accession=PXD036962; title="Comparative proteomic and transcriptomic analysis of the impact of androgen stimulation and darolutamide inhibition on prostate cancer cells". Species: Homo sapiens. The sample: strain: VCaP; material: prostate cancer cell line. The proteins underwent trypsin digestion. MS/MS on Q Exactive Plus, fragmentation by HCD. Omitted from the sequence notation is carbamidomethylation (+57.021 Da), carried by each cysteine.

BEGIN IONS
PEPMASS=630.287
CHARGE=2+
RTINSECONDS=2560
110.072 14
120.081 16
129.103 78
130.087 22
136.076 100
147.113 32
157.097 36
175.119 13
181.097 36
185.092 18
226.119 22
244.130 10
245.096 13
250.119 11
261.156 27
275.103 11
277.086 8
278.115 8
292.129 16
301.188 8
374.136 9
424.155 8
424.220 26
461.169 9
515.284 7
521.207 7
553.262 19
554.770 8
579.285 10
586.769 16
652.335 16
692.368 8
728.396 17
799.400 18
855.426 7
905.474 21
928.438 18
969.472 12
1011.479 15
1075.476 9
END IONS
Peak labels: 136.08 Y immonium; 129.10 y1-H2O; 157.10 a2; 147.11 y1; 261.16 y2; 424.22 y3; 130.09 y1-NH3; 553.26 y4; 799.40 y6; 928.44 y7; 185.09 b2; 652.34 y5; 586.77 y9++; 120.08 F immonium; 1011.48 y8-CH4SO; 245.10 internal PM[Oxidation]; 250.12 internal YN-CO; 244.13 y2-NH3; 374.14 internal PM[Oxidation]E; 1075.48 y8; 461.17 b4; 278.12 internal YN; 277.09 internal M[Oxidation]E; 424.16 internal M[Oxidation]EF; 554.77 y9-CH4SO++; 521.21 internal PM[Oxidation]EF
Candidate: SPM[Oxidation]EFVEYNK [very strong]
Calculated monoisotopic mass: 1258.5540 Da; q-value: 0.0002; Protein: 1-phosphatidylinositol 4,5-bisphosphate phosphodiesterase beta-3 (PLCB3, Q01970)
Further peaks fit a co-eluting peptide: YQNYIM[Oxidation]EGVK (2+, m/z 630.80): 292.13 b2; 579.29 y5; 692.37 y6; 855.43 y7; 969.47 y8